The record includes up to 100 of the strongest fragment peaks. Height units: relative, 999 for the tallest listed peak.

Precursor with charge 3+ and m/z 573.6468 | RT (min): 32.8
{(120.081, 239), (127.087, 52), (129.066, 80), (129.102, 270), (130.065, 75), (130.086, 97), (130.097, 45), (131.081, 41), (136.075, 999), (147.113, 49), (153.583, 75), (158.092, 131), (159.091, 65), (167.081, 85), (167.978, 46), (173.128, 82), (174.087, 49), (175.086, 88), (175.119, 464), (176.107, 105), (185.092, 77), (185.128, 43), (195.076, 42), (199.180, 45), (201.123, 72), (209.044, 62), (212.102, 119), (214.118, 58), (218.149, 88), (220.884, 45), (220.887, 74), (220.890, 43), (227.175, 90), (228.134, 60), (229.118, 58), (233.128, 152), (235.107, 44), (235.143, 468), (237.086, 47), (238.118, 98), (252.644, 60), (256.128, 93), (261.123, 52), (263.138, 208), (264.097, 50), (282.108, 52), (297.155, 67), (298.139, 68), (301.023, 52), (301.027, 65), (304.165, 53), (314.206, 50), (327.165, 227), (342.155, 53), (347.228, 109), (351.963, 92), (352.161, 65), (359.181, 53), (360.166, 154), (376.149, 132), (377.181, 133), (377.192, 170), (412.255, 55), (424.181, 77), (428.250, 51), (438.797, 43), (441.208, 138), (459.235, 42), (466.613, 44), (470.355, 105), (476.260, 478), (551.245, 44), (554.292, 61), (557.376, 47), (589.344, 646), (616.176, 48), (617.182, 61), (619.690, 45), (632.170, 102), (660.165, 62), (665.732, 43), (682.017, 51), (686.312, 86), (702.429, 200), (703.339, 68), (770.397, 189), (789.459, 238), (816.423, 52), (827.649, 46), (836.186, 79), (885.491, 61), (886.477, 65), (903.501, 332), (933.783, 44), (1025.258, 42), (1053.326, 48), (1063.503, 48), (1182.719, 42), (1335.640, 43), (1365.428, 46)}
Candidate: YVNPSAAINSLLVW(+15.99)R
ID confidence: fairly confident
Error: +2.0 ppm
Bonds covered: 10 of 14
Species: Kuenenia stuttgartiensis
Ions assigned: y1 +R at 175.119, y2 +W(+15.99) at 377.192, y3 +V at 476.260, y4 +L at 589.344, y5 +L at 702.429, y6 +S at 789.459, y7 +N at 903.501, b2 +YV at 263.138, b3 +N at 377.181, b7 at 703.339, b8 +I at 816.423, y1-NH3 at 158.092, y2-H2O at 359.181, y2-NH3 at 360.166, y3-NH3 at 459.235, y7-H2O at 885.491, y7-NH3 at 886.477, b7-NH3 at 686.312, a2 at 235.143, int PS-H2O at 167.081, int SL-CO at 173.128, int PS at 185.092, int AI at 185.128, int LL-CO at 199.180, int SL at 201.123, int NP at 212.102, int VN at 214.118, int LL at 227.175, int IN at 228.134, int PSA-H2O at 238.118, int PSA at 256.128, int SLL at 314.206, int PSAA at 327.165, int INSL at 428.250, int PSAAIN at 554.292, immonium Y at 136.075, immonium W at 159.091

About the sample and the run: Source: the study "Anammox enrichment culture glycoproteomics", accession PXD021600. The study covers Candidatus Kuenenia stuttgartensis and Candidatus Brocadia sapporoensis. Protease for the digest: trypsin. The instrument was Q Exactive, and the fragmentation method was HCD.